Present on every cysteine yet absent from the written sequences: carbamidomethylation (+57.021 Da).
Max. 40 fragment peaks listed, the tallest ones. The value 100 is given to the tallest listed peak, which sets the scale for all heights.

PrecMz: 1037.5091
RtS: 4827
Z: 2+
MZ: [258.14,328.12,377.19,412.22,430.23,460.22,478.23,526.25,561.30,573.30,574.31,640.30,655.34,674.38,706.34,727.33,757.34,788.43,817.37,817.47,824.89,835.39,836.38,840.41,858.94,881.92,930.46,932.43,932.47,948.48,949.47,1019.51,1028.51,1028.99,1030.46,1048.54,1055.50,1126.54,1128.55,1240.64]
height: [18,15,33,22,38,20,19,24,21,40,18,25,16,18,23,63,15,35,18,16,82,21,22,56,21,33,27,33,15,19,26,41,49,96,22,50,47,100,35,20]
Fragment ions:
| m/z | ion |
|---|---|
| 1126.54 | y10 |
| 1028.99 | precursor-NH3++ |
| 727.33 | y6 |
| 840.41 | y7 |
| 1028.51 | precursor-H2O++ |
| 1055.50 | y9 |
| 1019.51 | b9 |
| 573.30 | b5-H2O |
| 377.19 | b3 |
| 930.46 | b8-H2O |
| 640.30 | y5 |
| 526.25 | y4 |
| 706.34 | b6 |
| 835.39 | b7 |
| 460.22 | b4-H2O |
| 948.48 | b8 |
| 478.23 | b4 |
| 817.37 | b7-H2O |
| 258.14 | y2-H2O |
Best hit: FQTTIDEIASQLSNYSEK
Match probability: 0.99
Mods: none
Formula: C90H140N22O34
Matched intensity: 56%
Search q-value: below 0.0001
Measured neutral mass: 2073.004 Da
Residues whose order the peaks leave open: F1-T3, I5-D6, S10-Q11, Y15-K18

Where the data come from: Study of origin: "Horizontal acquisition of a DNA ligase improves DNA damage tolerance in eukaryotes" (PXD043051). In terms of species, the sample is from Adineta vaga. Sample conditions: material: whole animal soluble protein extract. Enzymatic digestion was performed using trypsin. Instrument | timsTOF Pro.